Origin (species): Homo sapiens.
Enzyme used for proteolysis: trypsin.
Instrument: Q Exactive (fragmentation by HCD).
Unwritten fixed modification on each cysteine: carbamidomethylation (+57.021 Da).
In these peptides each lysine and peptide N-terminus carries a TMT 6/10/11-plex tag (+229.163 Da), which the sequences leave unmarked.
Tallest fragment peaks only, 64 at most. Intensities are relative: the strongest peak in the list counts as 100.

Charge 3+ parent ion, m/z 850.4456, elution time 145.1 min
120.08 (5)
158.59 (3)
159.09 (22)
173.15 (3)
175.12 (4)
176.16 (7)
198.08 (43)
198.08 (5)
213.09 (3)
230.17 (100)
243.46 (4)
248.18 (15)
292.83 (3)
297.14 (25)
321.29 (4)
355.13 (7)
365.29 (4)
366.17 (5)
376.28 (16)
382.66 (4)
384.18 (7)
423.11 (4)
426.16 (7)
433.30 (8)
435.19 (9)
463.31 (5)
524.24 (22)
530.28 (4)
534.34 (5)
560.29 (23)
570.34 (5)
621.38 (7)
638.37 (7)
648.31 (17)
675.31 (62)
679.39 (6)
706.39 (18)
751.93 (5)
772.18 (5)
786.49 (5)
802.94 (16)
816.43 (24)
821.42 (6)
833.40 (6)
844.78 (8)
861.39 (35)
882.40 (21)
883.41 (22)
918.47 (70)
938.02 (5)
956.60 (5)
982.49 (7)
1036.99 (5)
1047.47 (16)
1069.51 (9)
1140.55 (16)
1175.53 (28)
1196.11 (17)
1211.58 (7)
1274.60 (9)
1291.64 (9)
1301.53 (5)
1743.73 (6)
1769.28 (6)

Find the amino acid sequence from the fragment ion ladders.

Precursor m/z = 850.4456, charge = 3+, neutral mass = 2548.315 Da.

y ladder as read from the C-terminus, with water plus a proton (19.018) as the base:
y1 376.28: +357.26 = K(+229.16)
y2 463.31: +87.03 = S
y4 706.39: +243.08 = possibly D + Q, or E + N
y5 821.42: +115.03 = D
y6 918.47: +97.05 = P
End of the y ladder to MH+: 1630.85 = a gap of unknown composition

b ladder from the N-terminus, baseline proton = 1.007:
b? 560.29: +559.28 = a gap of unknown composition
b? 675.31: +115.02 = D
b? 861.39: +186.08 = W
b? 1047.47: +186.08 = W
b? 1175.53: +128.06 = Q
b? 1274.60: +99.07 = V

b 1274.60 plus y 918.47 differs from the neutral mass plus two protons by 357.26 = K(+229.16)

So far the sequence reads {559.28}DWWQVKPD{243.08}SK, with masses in place of the unread parts.

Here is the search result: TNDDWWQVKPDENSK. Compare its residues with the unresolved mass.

559.28 Da is (tmt)-TND, whose residues add up to 559.280.
243.08 Da is EN, whose residues add up to 243.086.
Peptide mass: 2548.317 Da (calculated).

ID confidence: 99%
Labelled peaks:
y1 +K 376.28
y2 +S 463.31
y4 +EN 706.39
y5 +D 821.42
y6 +P 918.47
y7^2 +K 638.37
y9^2 +QV 751.93
y11^2 +WW 938.02
b3 +TND 560.29
b4 +D 675.31
b5 +W 861.39
b6 +W 1047.47
b7 +Q 1175.53
b8 +V 1274.60
b9^2 +K 816.43
y8-17^2 679.39
a5 833.40
prec-17^3 844.78
int PD 213.09
int KPD 570.34
W immonium 159.09
intact tag 230.17